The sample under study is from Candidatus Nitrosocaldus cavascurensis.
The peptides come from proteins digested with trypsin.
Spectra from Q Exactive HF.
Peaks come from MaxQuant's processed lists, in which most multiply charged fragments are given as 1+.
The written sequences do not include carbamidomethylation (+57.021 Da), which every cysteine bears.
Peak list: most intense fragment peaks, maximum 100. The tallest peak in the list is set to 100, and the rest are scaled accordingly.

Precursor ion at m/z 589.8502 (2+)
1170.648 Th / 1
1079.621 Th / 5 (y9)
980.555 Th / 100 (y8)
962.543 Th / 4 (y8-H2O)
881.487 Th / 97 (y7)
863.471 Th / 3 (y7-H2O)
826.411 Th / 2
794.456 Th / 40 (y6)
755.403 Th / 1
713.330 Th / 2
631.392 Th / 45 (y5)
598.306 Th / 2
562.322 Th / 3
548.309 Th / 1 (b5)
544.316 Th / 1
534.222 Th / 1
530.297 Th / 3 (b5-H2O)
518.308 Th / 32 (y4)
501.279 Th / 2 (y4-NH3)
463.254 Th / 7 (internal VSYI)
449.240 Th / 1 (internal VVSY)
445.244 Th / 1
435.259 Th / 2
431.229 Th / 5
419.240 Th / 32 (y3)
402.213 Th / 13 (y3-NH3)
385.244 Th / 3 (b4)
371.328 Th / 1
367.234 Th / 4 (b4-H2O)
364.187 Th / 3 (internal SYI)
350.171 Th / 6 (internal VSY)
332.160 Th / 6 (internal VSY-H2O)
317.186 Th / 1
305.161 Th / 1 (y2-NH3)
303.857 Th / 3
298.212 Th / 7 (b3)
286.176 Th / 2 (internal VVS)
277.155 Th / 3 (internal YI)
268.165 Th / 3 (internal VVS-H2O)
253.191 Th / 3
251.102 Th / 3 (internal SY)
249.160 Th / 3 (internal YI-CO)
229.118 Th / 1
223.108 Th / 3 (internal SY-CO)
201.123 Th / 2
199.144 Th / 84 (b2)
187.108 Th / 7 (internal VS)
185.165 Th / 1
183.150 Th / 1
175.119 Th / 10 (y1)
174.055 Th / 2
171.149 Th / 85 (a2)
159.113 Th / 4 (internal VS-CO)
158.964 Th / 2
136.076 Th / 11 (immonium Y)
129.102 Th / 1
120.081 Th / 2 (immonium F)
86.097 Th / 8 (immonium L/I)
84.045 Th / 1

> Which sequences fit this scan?
VVVSYIVPFR (0.99)

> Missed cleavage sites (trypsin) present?
No.

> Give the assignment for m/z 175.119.
The peak at m/z 175.119 comes from y1, that is, the last residue (R), charge 1+.

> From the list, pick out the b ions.
b2, b3, b4 and b5.

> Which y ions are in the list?
y1, y3, y4, y5, y6, y7, y8 and y9.